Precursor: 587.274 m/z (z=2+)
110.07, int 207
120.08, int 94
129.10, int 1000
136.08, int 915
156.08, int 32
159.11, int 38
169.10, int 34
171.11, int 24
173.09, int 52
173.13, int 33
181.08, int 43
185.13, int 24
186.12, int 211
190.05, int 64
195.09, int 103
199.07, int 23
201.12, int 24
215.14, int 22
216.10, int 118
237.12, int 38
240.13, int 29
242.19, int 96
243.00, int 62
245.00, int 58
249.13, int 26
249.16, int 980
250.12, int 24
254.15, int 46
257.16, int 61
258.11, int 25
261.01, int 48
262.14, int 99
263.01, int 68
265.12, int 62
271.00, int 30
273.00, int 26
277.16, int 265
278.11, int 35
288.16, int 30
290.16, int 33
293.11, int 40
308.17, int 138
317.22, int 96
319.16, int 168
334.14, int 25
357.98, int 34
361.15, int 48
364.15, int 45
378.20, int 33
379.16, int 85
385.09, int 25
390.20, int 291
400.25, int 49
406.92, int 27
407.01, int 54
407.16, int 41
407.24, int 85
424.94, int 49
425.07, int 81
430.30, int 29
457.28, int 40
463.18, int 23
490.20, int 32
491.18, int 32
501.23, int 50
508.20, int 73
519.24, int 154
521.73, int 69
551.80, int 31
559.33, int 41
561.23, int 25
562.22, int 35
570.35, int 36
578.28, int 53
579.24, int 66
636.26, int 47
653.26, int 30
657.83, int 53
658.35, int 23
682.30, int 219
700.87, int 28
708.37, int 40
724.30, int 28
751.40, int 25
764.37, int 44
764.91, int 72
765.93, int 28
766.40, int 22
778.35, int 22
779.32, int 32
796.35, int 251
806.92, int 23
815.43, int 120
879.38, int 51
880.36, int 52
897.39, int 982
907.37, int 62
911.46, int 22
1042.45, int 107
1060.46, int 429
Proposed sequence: IYTNYEAGKD (prob. 99%)
Chemical formula: C52H76N12O19
Bonds covered: 8 of 9
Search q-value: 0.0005
Organism: Homo sapiens
Stretches of unproven order: K9-D10
Marked peaks:
- y2 +KD, 262.14
- y3 +G, 319.16
- y4 +A, 390.20
- y5 +E, 519.24
- y6 +Y, 682.30
- y7 +N, 796.35
- y8 +T, 897.39
- y9 +Y, 1060.46
- b2 +IY, 277.16
- b3 +T, 378.20
- y5-H2O, 501.23
- y7-NH3, 779.32
- y8-H2O, 879.38
- y9-H2O, 1042.45
- y9-H2O 2+, 521.73
- a2, 249.16
- GK internal, 186.12
- TN internal, 216.10
- YT-CO internal, 237.12
- NY-CO internal, 250.12
- AGK internal, 257.16
- EAG internal, 258.11
- YT internal, 265.12
- NY internal, 278.11
- YE internal, 293.11
- YTN-H2O internal, 361.15
- YEA internal, 364.15
- YTN internal, 379.16
- NYE internal, 407.16
- TNYE internal, 508.20
- imm. Y, 136.08

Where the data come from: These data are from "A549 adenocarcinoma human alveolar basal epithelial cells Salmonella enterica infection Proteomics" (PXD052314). The study's record names Escherichia coli and Homo sapiens. Sample conditions: strain: A549; material: cells. No protease digestion was performed before the peptides were measured. For these measurements the instrument was Orbitrap Exploris 480 and fragmentation was done by HCD.